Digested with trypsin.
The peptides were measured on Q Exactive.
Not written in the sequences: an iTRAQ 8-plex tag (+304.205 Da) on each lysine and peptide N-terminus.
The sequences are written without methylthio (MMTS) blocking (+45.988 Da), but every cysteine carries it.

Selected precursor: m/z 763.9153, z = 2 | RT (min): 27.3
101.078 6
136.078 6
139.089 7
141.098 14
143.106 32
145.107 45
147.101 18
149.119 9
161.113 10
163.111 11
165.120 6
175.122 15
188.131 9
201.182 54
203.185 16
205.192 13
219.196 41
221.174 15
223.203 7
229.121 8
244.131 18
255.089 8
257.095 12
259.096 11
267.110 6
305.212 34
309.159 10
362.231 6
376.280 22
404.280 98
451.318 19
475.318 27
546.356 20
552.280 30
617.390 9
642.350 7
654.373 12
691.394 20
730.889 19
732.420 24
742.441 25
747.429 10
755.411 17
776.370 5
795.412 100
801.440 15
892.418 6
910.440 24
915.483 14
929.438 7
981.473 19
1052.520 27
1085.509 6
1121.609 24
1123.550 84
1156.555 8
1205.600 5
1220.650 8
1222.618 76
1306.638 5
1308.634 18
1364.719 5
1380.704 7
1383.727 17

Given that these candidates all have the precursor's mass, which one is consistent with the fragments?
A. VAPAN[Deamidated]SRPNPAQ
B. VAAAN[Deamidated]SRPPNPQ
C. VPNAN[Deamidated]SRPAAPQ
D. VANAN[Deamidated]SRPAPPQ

Candidate B.

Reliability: confident
Peak assignments:
  244.131 y2
  305.212 intact tag
  309.159 internal-PPN
  376.280 a1
  404.280 b1
  475.318 b2
  546.356 b3
  552.280 y5
  617.390 b4
  642.350 b10++
  732.420 b5
  755.411 prec-NH3++
  795.412 y7
  801.440 b6-H2O
  892.418 y8-H2O
  910.440 y8
  981.473 y9
  1052.520 y10
  1123.550 y11